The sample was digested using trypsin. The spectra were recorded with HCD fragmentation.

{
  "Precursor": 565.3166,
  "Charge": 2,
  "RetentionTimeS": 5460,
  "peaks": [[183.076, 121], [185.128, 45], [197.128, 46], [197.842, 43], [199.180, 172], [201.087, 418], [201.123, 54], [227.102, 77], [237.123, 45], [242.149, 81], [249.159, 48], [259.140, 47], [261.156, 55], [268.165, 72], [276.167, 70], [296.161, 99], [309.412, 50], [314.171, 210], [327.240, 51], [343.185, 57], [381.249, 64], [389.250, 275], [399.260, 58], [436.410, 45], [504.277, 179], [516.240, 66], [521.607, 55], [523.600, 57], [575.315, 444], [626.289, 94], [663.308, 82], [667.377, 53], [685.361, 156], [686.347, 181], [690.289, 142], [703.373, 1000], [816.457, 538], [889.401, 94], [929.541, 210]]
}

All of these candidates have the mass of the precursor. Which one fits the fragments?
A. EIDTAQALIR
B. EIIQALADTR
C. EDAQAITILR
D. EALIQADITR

Choice D, EALIQADITR.

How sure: very strong, 99%
Fragment annotation: 276.167 y2; 389.250 y3; 504.277 y4; 575.315 y5; 703.373 y6; 816.457 y7; 929.541 y8; 201.087 b2; 314.171 b3; 259.140 y2-NH3; 685.361 y6-H2O; 686.347 y6-NH3; 343.185 y6-H2O++; 183.076 b2-H2O; 296.161 b3-H2O; 185.128 AL internal; 242.149 IQ internal